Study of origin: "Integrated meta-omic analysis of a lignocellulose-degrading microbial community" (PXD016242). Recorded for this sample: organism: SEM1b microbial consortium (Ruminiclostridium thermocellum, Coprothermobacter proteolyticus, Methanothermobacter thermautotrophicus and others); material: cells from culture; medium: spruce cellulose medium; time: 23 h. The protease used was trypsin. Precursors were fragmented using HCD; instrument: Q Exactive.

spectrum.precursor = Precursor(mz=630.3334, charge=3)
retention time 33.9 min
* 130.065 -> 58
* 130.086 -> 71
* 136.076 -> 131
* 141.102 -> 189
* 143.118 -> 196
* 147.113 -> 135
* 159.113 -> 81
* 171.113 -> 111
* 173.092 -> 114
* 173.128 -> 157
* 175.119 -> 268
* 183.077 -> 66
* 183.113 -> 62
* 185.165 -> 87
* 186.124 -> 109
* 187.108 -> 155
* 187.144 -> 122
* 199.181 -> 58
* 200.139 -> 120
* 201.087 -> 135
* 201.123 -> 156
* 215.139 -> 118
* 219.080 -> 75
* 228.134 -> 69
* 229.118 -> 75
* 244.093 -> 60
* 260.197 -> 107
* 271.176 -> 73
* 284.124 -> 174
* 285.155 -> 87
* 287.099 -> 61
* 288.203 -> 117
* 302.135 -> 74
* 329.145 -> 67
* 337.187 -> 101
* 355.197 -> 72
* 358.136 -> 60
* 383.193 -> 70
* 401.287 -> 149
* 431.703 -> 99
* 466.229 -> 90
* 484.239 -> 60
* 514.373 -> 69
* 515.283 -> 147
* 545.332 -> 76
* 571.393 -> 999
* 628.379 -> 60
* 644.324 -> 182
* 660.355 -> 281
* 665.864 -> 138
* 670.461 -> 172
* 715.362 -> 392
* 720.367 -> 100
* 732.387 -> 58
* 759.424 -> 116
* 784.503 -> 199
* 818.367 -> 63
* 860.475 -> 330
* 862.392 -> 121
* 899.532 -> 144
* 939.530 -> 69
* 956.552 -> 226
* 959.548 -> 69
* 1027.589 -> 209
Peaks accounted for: 143.118 is internal-GL-CO, 171.113 is internal-GL, 173.092 is internal-EA-CO, 175.119 is y1, 183.077 is internal-EA-H2O, 186.124 is b1, 187.144 is internal-TL-CO, 201.087 is internal-EA, 201.123 is internal-LD-CO, 215.139 is internal-TL, 219.080 is internal-AM(ox), 229.118 is internal-LD, 244.093 is internal-AGD, 271.176 is y2-NH3, 287.099 is internal-GDN, 288.203 is y2, 329.145 is internal-DNV, 358.136 is internal-AGDN, 401.287 is y3, 431.703 is b7++, 514.373 is y4, 515.283 is b4, 571.393 is y5, 644.324 is b5, 670.461 is y6, 715.362 is b6, 784.503 is y7, 862.392 is b7, 899.532 is y8, 939.530 is y9-NH3, 956.552 is y9, 1027.589 is y10
Peptide call: (cam)-KTLDEAM(ox)AGDNVGLLLR
Match confidence: 80%
Close rivals: K(cam)TLDEAM(ox)AGDNVGLLLR - 5%
Source protein: Elongation factor Tu (tuf, B5Y989); Residues: 275-291; Protein's organism: Coprothermobacter proteolyticus